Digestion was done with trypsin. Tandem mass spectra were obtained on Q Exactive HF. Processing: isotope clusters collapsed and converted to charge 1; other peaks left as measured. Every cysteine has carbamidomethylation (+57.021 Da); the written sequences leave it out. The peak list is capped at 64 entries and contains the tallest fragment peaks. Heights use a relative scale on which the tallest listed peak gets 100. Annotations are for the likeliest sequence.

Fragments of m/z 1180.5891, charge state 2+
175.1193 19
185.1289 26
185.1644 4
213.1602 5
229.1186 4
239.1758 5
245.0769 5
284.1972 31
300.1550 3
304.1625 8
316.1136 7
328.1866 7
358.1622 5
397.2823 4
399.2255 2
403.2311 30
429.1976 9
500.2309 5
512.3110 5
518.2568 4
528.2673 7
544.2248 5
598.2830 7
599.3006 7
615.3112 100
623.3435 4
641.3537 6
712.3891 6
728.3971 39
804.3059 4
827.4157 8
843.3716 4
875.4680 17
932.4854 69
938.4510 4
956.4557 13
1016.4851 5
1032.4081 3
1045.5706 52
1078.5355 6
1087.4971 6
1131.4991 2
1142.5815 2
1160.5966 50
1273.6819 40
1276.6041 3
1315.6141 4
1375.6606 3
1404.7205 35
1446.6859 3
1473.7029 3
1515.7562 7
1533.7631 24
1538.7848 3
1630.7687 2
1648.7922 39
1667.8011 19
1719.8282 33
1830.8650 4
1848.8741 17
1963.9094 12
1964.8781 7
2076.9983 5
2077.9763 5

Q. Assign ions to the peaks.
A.
- 175.1193: y1
- 185.1289: b2
- 185.1644: internal LV-CO
- 213.1602: internal LV
- 229.1186: internal LD
- 245.0769: internal DE
- 284.1972: b3
- 304.1625: y2
- 316.1136: internal DEA
- 328.1866: internal VLD
- 358.1622: internal LDE
- 397.2823: b4
- 399.2255: internal LDLG
- 403.2311: y3
- 429.1976: internal LDEA
- 512.3110: b5
- 518.2568: y4
- 598.2830: y5-NH3
- 615.3112: y5
- 623.3435: b6-H2O
- 641.3537: b6
- 712.3891: b7
- 728.3971: y6
- 827.4157: b8
- 875.4680: y7
- 932.4854: y8
- 938.4510: b9-H2O
- 956.4557: b9
- 1045.5706: y9
- 1087.4971: b10
- 1142.5815: y10-H2O
- 1160.5966: y10
- 1273.6819: y11
- 1315.6141: b12
- 1404.7205: y12
- 1515.7562: y13-H2O
- 1533.7631: y13
- 1630.7687: y14-H2O
- 1648.7922: y14
- 1719.8282: y15
- 1830.8650: y16-H2O
- 1848.8741: y16
- 1963.9094: y17
- 2076.9983: y18

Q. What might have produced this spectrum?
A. ALVLDEADEMLDLGFLPDVER
Confidence: confident, 99%
Lower-ranked matches: -

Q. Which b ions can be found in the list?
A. b2, b3, b4, b5, b6, b7, b8, b9, b10 and b12.

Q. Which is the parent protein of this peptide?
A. RNA helicase (cshA, A0ABY3Z3Z7), residues 126 to 146.

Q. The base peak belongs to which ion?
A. The annotation at m/z 615.3112 is y5, which stands for the last 5 residues (PDVER), charge 1+.

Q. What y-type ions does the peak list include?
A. y1, y2, y3, y4, y5, y6, y7, y8, y9, y10, y11, y12, y13, y14, y15, y16, y17 and y18.